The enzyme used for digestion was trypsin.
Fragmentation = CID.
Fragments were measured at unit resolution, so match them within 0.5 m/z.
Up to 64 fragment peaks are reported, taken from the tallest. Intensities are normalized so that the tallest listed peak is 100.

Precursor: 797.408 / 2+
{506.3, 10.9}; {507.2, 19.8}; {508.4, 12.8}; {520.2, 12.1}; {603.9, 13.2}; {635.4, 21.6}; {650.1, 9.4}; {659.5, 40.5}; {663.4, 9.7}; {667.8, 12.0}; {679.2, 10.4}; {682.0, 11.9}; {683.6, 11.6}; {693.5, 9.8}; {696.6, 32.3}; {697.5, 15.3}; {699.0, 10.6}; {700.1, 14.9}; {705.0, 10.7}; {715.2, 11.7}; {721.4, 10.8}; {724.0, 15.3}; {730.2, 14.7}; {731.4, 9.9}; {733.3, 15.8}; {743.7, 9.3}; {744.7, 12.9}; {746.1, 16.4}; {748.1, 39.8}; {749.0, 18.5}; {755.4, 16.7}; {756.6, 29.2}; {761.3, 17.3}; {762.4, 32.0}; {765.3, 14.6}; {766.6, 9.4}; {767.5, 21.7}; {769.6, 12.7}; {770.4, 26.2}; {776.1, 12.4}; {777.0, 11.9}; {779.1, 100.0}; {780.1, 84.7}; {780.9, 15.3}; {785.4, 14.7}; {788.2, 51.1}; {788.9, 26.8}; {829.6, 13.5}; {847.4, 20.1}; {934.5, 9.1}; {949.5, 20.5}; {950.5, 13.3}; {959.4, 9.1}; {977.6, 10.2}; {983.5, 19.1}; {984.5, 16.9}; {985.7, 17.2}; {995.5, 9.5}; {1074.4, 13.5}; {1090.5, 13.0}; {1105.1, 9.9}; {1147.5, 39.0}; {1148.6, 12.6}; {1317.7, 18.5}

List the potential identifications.
YIAVGNEVIDSASQK
Confidence: very strong

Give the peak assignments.
* 520.2 = y5
* 635.4 = y6
* 659.5 = y13²⁺
* 748.1 = y7
* 749.0 = y7+i
* 788.2 = precursor-H2O²⁺
* 847.4 = y8
* 959.4 = b9 or y9-NH3
* 1074.4 = b10
* 1090.5 = y10
* 1147.5 = y11
* 1148.6 = y11+i
* 1317.7 = y13

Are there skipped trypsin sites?
No site was missed.